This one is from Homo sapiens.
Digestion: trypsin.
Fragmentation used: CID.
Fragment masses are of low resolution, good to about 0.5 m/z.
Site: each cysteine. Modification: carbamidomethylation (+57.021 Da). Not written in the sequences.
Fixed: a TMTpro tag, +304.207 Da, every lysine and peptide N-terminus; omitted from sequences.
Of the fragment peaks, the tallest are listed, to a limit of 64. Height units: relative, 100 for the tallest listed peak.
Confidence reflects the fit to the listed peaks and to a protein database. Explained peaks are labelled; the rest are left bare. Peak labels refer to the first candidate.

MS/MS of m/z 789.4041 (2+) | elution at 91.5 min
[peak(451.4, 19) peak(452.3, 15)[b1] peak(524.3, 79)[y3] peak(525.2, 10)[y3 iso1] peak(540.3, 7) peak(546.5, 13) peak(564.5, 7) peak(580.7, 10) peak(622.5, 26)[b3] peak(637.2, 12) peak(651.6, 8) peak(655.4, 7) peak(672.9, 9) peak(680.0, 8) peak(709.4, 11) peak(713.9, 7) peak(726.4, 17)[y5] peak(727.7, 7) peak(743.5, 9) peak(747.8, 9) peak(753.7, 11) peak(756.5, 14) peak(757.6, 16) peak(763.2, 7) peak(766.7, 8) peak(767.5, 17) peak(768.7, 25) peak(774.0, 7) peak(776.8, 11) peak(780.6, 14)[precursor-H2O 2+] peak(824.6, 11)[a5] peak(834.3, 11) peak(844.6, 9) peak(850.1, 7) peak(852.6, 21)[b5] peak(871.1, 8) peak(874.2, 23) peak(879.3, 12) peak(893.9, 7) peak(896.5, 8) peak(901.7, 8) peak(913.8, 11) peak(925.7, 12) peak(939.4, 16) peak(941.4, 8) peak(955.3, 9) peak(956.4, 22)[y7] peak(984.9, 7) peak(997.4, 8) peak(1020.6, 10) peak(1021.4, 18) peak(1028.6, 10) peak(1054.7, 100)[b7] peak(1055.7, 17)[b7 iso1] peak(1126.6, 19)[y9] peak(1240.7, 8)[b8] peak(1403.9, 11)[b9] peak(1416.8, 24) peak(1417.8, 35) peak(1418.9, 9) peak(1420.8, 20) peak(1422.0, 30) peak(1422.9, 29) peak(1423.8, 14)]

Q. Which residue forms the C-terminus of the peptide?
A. Arginine (R).

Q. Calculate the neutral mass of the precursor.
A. Subtract 1.00728 from the m/z and multiply the result by 2: 1576.794 Da.

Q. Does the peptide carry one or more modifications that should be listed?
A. No modifications to list.

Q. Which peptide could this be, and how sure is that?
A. {"FGITESDWYR": "99%"}

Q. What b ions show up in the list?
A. b1, b3, b5, b7, b8 and b9.